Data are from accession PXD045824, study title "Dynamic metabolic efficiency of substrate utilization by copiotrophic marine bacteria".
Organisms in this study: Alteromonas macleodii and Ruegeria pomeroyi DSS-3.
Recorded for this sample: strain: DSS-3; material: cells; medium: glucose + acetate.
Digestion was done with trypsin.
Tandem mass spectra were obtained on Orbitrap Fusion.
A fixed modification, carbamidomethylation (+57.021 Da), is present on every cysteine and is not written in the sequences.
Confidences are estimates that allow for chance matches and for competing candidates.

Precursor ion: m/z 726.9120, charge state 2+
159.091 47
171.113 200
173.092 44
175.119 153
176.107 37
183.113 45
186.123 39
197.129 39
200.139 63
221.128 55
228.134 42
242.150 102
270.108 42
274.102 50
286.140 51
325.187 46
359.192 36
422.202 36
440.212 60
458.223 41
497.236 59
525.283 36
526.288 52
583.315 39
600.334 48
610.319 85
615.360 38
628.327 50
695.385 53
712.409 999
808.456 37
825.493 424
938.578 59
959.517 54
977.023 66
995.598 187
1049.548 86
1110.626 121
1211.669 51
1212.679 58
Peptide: GLATDGILPGGLNVR, probability 0.99
Molecular formula: C63H109N19O20
Calculated monoisotopic mass: 1451.8096 Da
Bond coverage: 9 of 14
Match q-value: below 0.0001
Taxon: Ruegeria pomeroyi
Precursor neutral mass: 1451.809 Da
Assigned peaks:
  171.113 b2
  173.092 internal AT
  175.119 y1
  200.139 internal LN-CO
  228.134 internal LN
  242.150 b3
  274.102 internal TDG
  286.140 internal DGI
  325.187 b4-H2O
  440.212 b5-H2O
  458.223 b5
  497.236 b6-H2O
  600.334 a7
  610.319 b7-H2O
  615.360 y6
  628.327 b7
  695.385 y7-NH3
  712.409 y7
  825.493 y8
  938.578 y9
  995.598 y10
  1110.626 y11
  1211.669 y12
  1212.679 y12 iso1